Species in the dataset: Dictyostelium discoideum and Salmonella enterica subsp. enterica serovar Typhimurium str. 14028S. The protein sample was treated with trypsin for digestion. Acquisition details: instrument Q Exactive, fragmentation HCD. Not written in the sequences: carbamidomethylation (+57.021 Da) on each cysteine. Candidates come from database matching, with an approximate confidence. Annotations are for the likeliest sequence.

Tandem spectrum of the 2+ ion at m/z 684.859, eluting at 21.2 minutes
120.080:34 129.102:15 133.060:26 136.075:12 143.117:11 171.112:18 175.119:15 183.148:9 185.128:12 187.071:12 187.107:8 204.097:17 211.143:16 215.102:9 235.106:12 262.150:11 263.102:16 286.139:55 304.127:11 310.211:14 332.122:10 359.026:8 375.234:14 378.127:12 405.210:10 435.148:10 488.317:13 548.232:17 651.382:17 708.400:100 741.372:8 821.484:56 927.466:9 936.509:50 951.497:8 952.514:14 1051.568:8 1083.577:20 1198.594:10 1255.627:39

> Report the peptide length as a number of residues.
Residue count: 12.

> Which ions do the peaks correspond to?
175.119 is y1, 262.150 is y2, 375.234 is y3, 488.317 is y4, 651.382 is y5, 708.400 is y6, 821.484 is y7, 936.509 is y8, 1083.577 is y9, 1198.594 is y10, 1255.627 is y11, 171.112 is b2, 286.139 is b3, 548.232 is b5, 143.117 is a2, 235.106 is DF-28 internal, 263.102 is DF internal, 378.127 is DFD internal, 435.148 is GDFD internal, 120.080 is immonium F, 136.075 is immonium Y

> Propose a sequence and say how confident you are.
IGDFDIGYLLSR
Conf.: 0.99
Alternative assignments: n/a

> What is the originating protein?
Probable tyrosine--tRNA ligase, mitochondrial (mtyrS, Q54WD9, Dictyostelium discoideum), residues 388 to 399.

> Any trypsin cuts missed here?
None were missed.